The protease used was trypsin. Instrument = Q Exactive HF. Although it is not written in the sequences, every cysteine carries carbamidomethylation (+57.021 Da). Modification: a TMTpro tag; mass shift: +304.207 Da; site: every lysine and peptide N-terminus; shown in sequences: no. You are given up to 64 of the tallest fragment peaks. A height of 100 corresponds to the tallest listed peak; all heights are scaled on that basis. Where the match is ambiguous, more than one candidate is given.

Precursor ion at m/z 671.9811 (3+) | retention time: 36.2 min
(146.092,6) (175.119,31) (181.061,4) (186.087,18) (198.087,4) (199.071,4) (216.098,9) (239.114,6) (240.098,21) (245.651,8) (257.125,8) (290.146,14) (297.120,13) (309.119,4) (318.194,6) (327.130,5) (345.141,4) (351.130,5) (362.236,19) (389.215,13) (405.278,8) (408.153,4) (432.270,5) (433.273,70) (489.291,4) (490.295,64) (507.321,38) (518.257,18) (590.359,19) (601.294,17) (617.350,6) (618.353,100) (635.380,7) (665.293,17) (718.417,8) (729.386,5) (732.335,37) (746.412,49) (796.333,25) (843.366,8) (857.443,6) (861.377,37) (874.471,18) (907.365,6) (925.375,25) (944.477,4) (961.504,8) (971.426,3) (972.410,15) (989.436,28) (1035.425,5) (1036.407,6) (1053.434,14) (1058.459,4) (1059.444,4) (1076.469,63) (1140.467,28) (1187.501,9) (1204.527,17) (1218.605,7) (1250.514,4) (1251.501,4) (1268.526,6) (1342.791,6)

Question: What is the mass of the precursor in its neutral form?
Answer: 2012.921 Da; that is (m/z − 1.00728) times 3.

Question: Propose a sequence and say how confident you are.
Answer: GAGQQQSQEMM[+15.9949]EVDR (prob. 98%)

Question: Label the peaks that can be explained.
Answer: y1 = 175.12; int GQ = 186.09; int QS-H2O = 198.09; int QS = 216.10; int QQ = 257.13; y2 = 290.15; int SQE-H2O = 327.13; int SQE = 345.14; b1 = 362.24; y3 = 389.22; a2 = 405.28; b2 = 433.27; b3 = 490.30; y4 = 518.26; a4 = 590.36; y5-CH4SO = 601.29; b4 = 618.35; y5 = 665.29; a5 = 718.42; b5-NH3 = 729.39; y6-CH4SO = 732.34; b5 = 746.41; y6 = 796.33; b6-NH3 = 857.44; y7-CH4SO = 861.38; b6 = 874.47; y7-H2O = 907.37; y7 = 925.38; b7-NH3 = 944.48; b7 = 961.50; y8-CH4SO = 989.44; y8-H2O = 1035.43; y8-NH3 = 1036.41; y8 = 1053.43; y9-CH4SO = 1076.47; y9 = 1140.47; y10-CH4SO = 1204.53; b9 = 1218.61; y10-H2O = 1250.51; y10-NH3 = 1251.50; y10 = 1268.53

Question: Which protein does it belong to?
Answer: Protein phosphatase 1 regulatory subunit 7 (Ppp1r7, Q5HZV9), residues 6 to 20.

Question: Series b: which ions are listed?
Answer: b1, b2, b3, b4, b5, b6, b7 and b9.

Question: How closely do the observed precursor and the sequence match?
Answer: The calculated m/z comes out at 671.9812, for an error of -0.1 ppm.

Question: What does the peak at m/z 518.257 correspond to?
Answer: The ion y4 accounts for m/z 518.257: the last 4 residues (EVDR), charge 1+.